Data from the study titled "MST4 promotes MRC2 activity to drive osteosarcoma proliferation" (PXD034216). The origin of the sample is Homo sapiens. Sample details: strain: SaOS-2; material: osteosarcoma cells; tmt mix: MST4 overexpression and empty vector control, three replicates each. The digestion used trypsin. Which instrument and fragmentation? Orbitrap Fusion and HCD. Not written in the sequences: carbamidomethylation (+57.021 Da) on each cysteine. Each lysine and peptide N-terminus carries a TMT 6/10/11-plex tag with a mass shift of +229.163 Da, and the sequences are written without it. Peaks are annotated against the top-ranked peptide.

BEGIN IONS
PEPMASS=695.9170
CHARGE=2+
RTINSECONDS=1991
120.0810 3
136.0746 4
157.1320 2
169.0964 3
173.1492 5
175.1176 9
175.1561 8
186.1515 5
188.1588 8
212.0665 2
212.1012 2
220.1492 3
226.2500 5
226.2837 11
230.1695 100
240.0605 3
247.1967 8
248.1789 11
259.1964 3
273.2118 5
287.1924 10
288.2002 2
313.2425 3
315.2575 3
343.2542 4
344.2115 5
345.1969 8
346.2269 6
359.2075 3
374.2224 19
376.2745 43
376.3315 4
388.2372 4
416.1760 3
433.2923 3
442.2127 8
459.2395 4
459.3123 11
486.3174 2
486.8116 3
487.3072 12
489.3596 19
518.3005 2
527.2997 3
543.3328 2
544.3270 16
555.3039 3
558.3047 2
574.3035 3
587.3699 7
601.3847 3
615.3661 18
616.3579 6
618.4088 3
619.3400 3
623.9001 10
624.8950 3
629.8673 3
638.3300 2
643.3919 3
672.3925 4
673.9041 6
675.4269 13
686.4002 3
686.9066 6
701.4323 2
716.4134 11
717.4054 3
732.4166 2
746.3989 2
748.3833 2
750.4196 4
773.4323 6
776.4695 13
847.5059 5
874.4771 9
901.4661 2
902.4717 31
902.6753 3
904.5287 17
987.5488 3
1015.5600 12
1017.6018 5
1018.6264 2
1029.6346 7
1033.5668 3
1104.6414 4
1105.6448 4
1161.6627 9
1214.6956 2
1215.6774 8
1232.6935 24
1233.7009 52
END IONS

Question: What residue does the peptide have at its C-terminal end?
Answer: K (lysine).

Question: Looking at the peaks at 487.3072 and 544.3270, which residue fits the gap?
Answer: The residue mass of glycine (G) is 57.0215, which matches the gap of 57.0198.

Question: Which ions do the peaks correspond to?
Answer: 376.2745 y(1) +K | 489.3596 y(2) +I | 618.4088 y(3) +E | 675.4269 y(4) +G | 776.4695 y(5) +T | 847.5059 y(6) +A | 904.5287 y(7) +G | 1017.6018 y(8) +L | 1104.6414 y(9) +S | 287.1924 b(1) +G | 374.2224 b(2) +S | 487.3072 b(3) +L | 544.3270 b(4) +G | 615.3661 b(5) +A | 716.4134 b(6) +T | 773.4323 b(7) +G | 902.4717 b(8) +E | 1015.5600 b(9) +I | 259.1964 a(1) | 346.2269 a(2) | 459.3123 a(3) | 587.3699 a(5) | 874.4771 a(8) | 686.9066 precursor-H2O++ | 230.1695 tag ion | 1105.6448 y(9) 13C

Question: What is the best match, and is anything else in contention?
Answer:
* GSLGATGEIK, near certain, 99%

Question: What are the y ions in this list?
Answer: y1, y2, y3, y4, y5, y6, y7, y8 and y9.